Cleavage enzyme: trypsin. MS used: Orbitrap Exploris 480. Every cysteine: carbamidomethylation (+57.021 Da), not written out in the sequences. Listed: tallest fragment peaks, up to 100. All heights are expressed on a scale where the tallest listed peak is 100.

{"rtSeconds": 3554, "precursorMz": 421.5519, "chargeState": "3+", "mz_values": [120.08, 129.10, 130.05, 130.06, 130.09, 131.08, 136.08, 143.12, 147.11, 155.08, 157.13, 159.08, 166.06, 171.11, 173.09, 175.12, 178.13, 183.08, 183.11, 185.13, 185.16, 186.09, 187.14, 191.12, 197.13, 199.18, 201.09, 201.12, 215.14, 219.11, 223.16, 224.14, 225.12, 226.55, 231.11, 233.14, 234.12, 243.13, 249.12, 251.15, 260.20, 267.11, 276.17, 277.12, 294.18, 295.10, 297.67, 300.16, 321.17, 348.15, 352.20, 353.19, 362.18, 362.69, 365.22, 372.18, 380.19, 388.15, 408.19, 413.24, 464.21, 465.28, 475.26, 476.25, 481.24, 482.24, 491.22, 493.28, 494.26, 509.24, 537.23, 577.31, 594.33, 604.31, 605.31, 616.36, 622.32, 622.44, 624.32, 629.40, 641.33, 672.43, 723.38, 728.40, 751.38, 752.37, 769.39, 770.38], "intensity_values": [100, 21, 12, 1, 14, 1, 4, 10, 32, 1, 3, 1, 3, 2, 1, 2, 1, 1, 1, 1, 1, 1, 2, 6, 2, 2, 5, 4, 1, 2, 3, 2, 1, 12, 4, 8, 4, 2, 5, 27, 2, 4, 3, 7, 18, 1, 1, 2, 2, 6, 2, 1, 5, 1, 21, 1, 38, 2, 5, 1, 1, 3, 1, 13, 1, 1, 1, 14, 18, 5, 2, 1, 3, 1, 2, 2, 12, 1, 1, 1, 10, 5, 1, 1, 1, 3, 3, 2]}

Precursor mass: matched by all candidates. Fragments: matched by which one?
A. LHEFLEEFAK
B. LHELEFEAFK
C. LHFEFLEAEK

The answer is B.

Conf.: very strong, 99%
Annotation: imm. F (120.08), y1-H2O (129.10), y1-NH3 (130.09), y1 (147.11), internal-EA-CO (173.09), internal-EA-H2O (183.08), y3²⁺ (183.11), internal-AF-CO (191.12), internal-EA (201.09), internal-EL-CO (215.14), internal-AF (219.11), a2 (223.16), internal-EL-H2O (225.12), internal-EL (243.13), internal-EF-CO (249.12), b2 (251.15), internal-HE (267.11), y2-H2O (276.17), internal-EF (277.12), y2 (294.18), y5²⁺ (321.17), internal-FEA (348.15), a3 (352.20), b3-H2O (362.18), y3 (365.22), internal-ELE (372.18), b3 (380.19), a4 (465.28), b4-H2O (475.26), y4-H2O (476.25), b4 (493.28), y4 (494.26), internal-HELE (509.24), a5 (594.33), b5-H2O (604.31), b5 (622.32), y5 (641.33), b6-H2O (751.38), y6-H2O (752.37), b6 (769.39)